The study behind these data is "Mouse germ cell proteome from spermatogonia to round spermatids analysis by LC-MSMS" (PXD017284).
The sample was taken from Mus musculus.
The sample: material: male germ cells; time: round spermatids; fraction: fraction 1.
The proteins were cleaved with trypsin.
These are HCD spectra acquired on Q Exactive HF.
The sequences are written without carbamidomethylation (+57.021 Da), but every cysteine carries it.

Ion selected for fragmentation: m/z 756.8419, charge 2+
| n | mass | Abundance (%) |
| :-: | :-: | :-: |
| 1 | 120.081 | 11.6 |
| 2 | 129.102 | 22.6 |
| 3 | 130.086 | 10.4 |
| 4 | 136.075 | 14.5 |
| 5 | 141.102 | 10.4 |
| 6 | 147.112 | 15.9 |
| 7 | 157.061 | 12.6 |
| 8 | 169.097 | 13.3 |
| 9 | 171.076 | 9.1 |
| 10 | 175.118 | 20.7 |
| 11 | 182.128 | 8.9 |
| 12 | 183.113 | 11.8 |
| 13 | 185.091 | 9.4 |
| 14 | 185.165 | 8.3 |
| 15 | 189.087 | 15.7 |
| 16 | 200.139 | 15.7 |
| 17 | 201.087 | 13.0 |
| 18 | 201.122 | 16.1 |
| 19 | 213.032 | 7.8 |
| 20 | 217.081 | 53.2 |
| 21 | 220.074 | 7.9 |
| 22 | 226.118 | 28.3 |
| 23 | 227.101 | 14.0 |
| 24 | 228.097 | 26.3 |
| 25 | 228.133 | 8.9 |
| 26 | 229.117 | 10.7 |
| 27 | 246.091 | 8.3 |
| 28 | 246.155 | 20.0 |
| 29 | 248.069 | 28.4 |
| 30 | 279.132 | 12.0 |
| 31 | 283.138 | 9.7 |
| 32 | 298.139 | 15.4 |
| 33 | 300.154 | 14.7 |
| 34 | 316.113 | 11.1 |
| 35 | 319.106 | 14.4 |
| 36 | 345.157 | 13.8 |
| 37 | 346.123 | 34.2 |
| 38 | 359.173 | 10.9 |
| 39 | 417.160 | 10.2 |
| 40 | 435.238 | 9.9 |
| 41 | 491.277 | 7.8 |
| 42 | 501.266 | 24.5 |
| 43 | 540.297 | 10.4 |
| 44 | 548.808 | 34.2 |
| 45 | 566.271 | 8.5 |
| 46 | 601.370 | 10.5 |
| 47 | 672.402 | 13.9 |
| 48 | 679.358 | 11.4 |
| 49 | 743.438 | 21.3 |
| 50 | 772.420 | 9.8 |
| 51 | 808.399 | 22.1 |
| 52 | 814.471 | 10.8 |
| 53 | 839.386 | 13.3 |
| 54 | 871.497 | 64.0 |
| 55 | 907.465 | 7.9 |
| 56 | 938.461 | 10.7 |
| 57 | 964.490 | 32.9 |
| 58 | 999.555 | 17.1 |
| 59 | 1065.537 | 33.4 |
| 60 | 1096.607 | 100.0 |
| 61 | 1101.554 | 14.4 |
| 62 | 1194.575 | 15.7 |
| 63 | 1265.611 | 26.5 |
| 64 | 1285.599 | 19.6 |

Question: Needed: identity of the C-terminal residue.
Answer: It is tyrosine (Y).

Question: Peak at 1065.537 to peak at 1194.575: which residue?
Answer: The two peaks differ by 129.038; this matches glutamate (E), residue mass 129.043.

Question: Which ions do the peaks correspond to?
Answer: y2+ +PY (279.13); y3+ +R (435.24); y4+ +M (566.27); y5+ +L (679.36); y6+ +E (808.40); y7+ +V (907.47); y8+ +G (964.49); y9+ +T (1065.54); y10+ +E (1194.58); y11+ +A (1265.61); b2+ +SC (248.07); b3+ +A (319.11); a2+ (220.07); Y immonium (136.08)

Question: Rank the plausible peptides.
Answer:
#1 SCAETGVELMRPY (prob. 0.99)

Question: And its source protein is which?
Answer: Ubiquitin-like domain-containing CTD phosphatase 1 (Ublcp1, Q8BGR9), residues 153 to 165.

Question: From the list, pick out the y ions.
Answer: y2, y3, y4, y5, y6, y7, y8, y9, y10 and y11.

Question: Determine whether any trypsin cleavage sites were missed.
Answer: Missed sites: 0.